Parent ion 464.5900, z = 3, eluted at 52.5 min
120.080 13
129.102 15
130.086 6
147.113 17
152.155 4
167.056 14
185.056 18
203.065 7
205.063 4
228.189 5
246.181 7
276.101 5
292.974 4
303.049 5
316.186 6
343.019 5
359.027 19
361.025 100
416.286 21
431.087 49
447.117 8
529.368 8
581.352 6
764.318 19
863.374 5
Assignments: 147.113 [y_1]; 246.181 [y_2]; 416.286 [y_4]; 529.368 [y_5]; 581.352 [y_10^2]; 764.318 [b_6]; 129.102 [y_1-H2O]; 130.086 [y_1-NH3]; 203.065 [a_2]; 120.080 [F immonium]
What it could be:
  DDFRTEVLGLVK (confidence 99%)
Formula: C62H102N16O20
Bonds covered: 6 of 11
Protein: NAD-specific glutamate dehydrogenase GdhZ (gdhZ, A0A0H3C571)
Order not fixed by the main ion series: F3-E6, G9-L10

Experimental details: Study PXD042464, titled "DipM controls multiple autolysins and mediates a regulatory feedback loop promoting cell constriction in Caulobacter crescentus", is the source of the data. The analysed material came from Caulobacter vibrioides. Experimental condition: strain: NA1000 derivative; material: cells; extract: anti-FLAG co-immunoprecipitation after formaldehyde crosslinking. Digestion: trypsin. Tandem mass spectra were obtained on Q Exactive Plus by means of HCD fragmentation.